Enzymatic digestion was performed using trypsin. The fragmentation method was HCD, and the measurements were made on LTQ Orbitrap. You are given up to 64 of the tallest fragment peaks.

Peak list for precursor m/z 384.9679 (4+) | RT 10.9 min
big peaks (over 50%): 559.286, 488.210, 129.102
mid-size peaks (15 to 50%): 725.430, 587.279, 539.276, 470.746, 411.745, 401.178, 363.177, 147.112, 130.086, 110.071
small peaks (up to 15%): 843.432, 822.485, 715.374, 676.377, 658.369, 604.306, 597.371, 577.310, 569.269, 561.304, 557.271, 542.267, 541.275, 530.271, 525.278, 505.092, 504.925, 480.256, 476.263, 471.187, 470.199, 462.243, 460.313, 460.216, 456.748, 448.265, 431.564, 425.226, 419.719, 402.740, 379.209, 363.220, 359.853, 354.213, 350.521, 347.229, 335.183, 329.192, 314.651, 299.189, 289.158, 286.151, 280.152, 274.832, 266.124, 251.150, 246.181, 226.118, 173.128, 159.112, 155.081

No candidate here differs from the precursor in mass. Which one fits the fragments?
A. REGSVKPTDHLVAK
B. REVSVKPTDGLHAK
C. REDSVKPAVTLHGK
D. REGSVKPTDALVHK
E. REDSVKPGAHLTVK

REDSVKPGAHLTVK, candidate E.

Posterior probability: 99%
Fragment matches: imm(H) 110.071, y(1)-H2O 129.102, y(1)-NH3 130.086, y(1) 147.112, int(PG) 155.081, int(PGA) 226.118, y(2) 246.181, int(HL) 251.150, int(GAH) 266.124, y(8)+++ 274.832, b(2) 286.151, y(5)++ 299.189, y(3) 347.229, y(7)-H2O++ 354.213, b(10)+++ 359.853, int(PGAH) 363.177, y(7)++ 363.220, int(GAHL) 379.209, b(3) 401.178, y(8)-H2O++ 402.740, y(8)++ 411.745, a(4) 460.216, y(4) 460.313, b(4)-H2O 470.199, b(9)++ 470.746, b(4)-NH3 471.187, int(PGAHL) 476.263, b(4) 488.210, b(10)-H2O++ 530.271, b(10)++ 539.276, a(5) 559.286, b(5)-H2O 569.269, int(PGAHLT) 577.310, b(5) 587.279, y(5) 597.371, b(6) 715.374, y(7) 725.430, y(8) 822.485